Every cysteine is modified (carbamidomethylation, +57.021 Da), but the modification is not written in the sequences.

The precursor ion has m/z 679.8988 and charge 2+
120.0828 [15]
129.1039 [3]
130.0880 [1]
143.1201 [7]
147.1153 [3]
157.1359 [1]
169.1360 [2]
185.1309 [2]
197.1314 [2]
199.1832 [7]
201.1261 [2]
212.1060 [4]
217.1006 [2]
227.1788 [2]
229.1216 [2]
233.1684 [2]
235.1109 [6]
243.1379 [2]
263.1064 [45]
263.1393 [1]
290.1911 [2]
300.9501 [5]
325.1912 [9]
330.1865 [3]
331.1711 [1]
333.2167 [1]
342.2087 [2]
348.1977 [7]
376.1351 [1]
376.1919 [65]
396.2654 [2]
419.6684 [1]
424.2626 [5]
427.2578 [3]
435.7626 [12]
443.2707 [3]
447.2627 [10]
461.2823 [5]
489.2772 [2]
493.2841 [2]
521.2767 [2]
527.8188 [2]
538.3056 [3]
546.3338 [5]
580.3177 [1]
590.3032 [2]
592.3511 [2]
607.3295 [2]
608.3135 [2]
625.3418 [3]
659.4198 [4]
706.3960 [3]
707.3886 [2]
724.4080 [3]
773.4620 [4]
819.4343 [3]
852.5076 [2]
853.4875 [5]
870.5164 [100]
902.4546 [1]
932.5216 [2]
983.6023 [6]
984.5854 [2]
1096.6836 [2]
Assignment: FDLIPNLVNSVK, near certain, 99%
Mods: none; Theoretical neutral mass: 1357.7606 Da; Mass error: +16.5 ppm; Matched intensity: 83%; Backbone bonds with an ion: 9 of 11; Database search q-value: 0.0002; Organism: Brochothrix thermosphacta; Measured neutral mass: 1357.783 Da; Residues the ladder does not order: F1-D2, S10-V11
Labelled peaks:
120.0828 [15] "Imm-F"
129.1039 [3] "y(1)-H2O"
130.0880 [1] "y(1)-NH3"
143.1201 [7] "?"
147.1153 [3] "y(1)"
157.1359 [1] "?"
169.1360 [2] "?"
185.1309 [2] "?"
197.1314 [2] "?"
199.1832 [7] "int LI-CO"
201.1261 [2] "int DL-CO"
212.1060 [4] "int PN"
217.1006 [2] "?"
227.1788 [2] "int LI"
229.1216 [2] "int DL"
233.1684 [2] "?"
235.1109 [6] "a(2)"
243.1379 [2] "?"
263.1064 [45] "b(2)"
263.1393 [1] "?"
290.1911 [2] "?"
300.9501 [5] "?"
325.1912 [9] "int IPN"
330.1865 [3] "?"
331.1711 [1] "?"
333.2167 [1] "y(3)"
342.2087 [2] "int DLI"
348.1977 [7] "a(3)"
376.1351 [1] "?"
376.1919 [65] "b(3)"
396.2654 [2] "?"
419.6684 [1] "?"
424.2626 [5] "int PNLV"
427.2578 [3] "?"
435.7626 [12] "y(8)²⁺"
443.2707 [3] "?"
447.2627 [10] "y(4)"
461.2823 [5] "a(4)"
489.2772 [2] "b(4)"
493.2841 [2] "?"
521.2767 [2] "?"
527.8188 [2] "?"
538.3056 [3] "int PNLVN"
546.3338 [5] "y(5)"
580.3177 [1] "?"
590.3032 [2] "?"
592.3511 [2] "?"
607.3295 [2] "?"
608.3135 [2] "?"
625.3418 [3] "int PNLVNS"
659.4198 [4] "y(6)"
706.3960 [3] "?"
707.3886 [2] "?"
724.4080 [3] "?"
773.4620 [4] "y(7)"
819.4343 [3] "?"
852.5076 [2] "y(8)-H2O"
853.4875 [5] "y(8)-NH3"
870.5164 [100] "y(8)"
902.4546 [1] "?"
932.5216 [2] "?"
983.6023 [6] "y(9)"
984.5854 [2] "?"
1096.6836 [2] "y(10)"

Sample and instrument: The sample: material: bacterial cells; medium: meat simulation medium; time: exponential growth phase. Digest: trypsin. Instrument: Q Exactive HF-X (fragmentation by HCD).